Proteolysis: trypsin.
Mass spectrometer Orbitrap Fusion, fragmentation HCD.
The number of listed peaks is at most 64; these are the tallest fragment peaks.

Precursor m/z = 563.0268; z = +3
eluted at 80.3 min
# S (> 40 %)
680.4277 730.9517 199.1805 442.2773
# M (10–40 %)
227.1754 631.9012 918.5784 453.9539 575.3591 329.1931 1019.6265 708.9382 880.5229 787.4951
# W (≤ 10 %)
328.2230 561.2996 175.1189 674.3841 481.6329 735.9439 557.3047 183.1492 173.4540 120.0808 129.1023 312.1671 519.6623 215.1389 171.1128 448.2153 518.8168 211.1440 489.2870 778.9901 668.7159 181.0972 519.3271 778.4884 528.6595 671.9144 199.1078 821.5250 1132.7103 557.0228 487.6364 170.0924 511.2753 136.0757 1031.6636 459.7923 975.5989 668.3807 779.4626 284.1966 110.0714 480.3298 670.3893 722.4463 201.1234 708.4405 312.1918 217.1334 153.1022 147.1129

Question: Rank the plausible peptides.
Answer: LLTPLLRPLLDIPGR
Posterior probability: 0.99
Runners-up: -

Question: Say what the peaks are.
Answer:
- internal TP-CO, 171.1128
- y1, 175.1189
- internal TP-H2O, 181.0972
- internal PL-CO, 183.1492
- internal TP, 199.1078
- a2, 199.1805
- internal PL, 211.1440
- internal LT, 215.1389
- b2, 227.1754
- y3-NH3, 312.1671
- internal LTP, 312.1918
- b3, 328.2230
- y3, 329.1931
- y4, 442.2773
- y12+++, 453.9539
- internal PLLR, 480.3298
- y13+++, 487.6364
- y9++, 518.8168
- prec-H2O+++, 557.0228
- y5, 557.3047
- y10++, 575.3591
- y11++, 631.9012
- y6, 670.3893
- y12-NH3++, 671.9144
- y12++, 680.4277
- y13++, 730.9517
- y14-H2O++, 778.4884
- y14-H2O++ 13C, 778.9901
- y14++, 787.4951
- y8, 880.5229